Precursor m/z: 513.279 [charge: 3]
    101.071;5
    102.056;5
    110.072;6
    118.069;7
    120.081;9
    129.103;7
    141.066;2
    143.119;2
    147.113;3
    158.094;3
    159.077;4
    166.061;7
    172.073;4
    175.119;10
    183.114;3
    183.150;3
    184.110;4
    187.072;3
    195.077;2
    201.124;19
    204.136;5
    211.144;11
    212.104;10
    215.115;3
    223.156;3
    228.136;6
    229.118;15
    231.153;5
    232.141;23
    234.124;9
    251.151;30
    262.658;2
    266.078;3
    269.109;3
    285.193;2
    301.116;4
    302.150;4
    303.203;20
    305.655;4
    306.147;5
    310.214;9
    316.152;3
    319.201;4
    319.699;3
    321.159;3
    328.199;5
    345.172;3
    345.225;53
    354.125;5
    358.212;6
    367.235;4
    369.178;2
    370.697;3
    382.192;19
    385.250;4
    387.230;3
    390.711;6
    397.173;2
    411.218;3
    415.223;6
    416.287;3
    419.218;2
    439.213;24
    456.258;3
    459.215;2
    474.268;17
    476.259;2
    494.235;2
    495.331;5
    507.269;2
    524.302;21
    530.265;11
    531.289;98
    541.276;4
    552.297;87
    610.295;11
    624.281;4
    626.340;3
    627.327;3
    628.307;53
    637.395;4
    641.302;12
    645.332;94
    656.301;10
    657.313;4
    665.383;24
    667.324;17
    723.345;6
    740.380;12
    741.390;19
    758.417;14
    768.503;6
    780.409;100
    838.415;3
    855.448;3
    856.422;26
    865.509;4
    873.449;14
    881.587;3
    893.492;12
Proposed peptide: IHMGLIDLNGELGR (50%); else IHMGLIDLNGEIGR (50%)
Peak labels under the best match:
- E immonium, 102.056
- H immonium, 110.072
- y1-NH3, 158.094
- int(GE-CO), 159.077
- int(NG), 172.073
- y1, 175.119
- int(GE), 187.072
- int(ID-CO), 201.124
- y2-NH3, 215.115
- a2, 223.156
- int(LN), 228.136
- int(ID), 229.118
- y2, 232.141
- b2, 251.151
- int(HM), 269.109
- int(NGE), 301.116
- y3-NH3, 328.199
- y3, 345.225
- b3, 382.192
- b7^2, 390.711
- a4, 411.218
- b4, 439.213
- y4-H2O, 456.258
- y4, 474.268
- a5, 524.302
- y5, 531.289
- b5, 552.297
- y6-H2O, 627.327
- y6-NH3, 628.307
- y6, 645.332
- b6, 665.383
- y7-NH3, 741.390
- y7, 758.417
- b7, 780.409
- y8-NH3, 856.422
- y8, 873.449
- b8, 893.492

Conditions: Species listed for the study: Nitratidesulfovibrio vulgaris str. Hildenborough and Methanococcus maripaludis S2. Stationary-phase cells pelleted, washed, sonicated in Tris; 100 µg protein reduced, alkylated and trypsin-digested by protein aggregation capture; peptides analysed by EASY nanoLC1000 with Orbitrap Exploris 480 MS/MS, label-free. Conditions of this sample: treatment: monoculture; material: whole cells; medium: CCMA medium, anaerobic, 37 °C; time: stationary phase. The digesting enzyme was trypsin. The fragmentation method was HCD, and the measurements were made on Orbitrap Exploris 480.